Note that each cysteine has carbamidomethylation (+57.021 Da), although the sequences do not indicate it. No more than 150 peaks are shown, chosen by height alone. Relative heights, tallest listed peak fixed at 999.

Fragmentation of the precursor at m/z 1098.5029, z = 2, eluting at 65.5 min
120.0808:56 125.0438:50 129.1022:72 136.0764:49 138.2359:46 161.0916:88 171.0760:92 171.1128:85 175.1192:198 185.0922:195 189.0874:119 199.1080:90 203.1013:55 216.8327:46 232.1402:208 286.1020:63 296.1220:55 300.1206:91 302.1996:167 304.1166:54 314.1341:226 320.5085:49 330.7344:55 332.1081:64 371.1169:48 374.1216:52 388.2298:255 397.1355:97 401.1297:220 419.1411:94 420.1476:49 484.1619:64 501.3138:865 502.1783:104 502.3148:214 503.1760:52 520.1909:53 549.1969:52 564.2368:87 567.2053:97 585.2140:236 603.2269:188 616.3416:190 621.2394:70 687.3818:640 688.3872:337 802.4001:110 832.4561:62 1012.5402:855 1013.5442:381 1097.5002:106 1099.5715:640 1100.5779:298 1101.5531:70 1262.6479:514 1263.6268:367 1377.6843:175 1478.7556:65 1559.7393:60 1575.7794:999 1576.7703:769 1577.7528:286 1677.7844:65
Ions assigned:
1575.7794	y15
501.3138	y5
1012.5402	y10
1576.7703	y15 isotope
687.3818	y7
1262.6479	y12
1013.5442	y10 isotope
688.3872	y7 isotope
388.2298	y4
314.1341	internal PTD
401.1297	b4-H2O
502.3148	y5 isotope
232.1402	y2
175.1192	y1
185.0922	internal SP
616.3416	y6
603.2269	b6-H2O
1377.6843	y13
189.0874	b2
802.4001	y8
502.1783	b5-H2O
419.1411	b4
171.0760	b2-H2O
199.1080	internal TP
161.0916	a2
171.1128	internal LG
621.2394	b6
332.1081	internal DDT
286.1020	b3-H2O
203.1013	internal TT
296.1220	internal PTD-H2O
304.1166	b3
520.1909	b5
420.1476	b4 isotope
136.0764	immonium Y
Peptide candidates:
  TSDDTTPTDYSPIDADLGVGR - 0.99
Modified residues: none
Formula: C91H142N24O39
Matched intensity: 72%
Cleavages seen: 15 of 20
Protein: Plastid lipid-associated protein/fibrillin conserved domain-containing protein (PHATRDRAFT_49943, B7GCE0)
Position in protein: 397-417
Protein's organism: Phaeodactylum tricornutum

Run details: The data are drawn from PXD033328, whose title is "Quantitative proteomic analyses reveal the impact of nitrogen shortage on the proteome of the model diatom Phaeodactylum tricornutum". Sample source (organism): Phaeodactylum tricornutum. Sample details: strain: Pt1 CCMP2561; material: cells; time: 7 days. enzyme=trypsin. The measurements used Q Exactive HF as the mass spectrometer and HCD for fragmentation.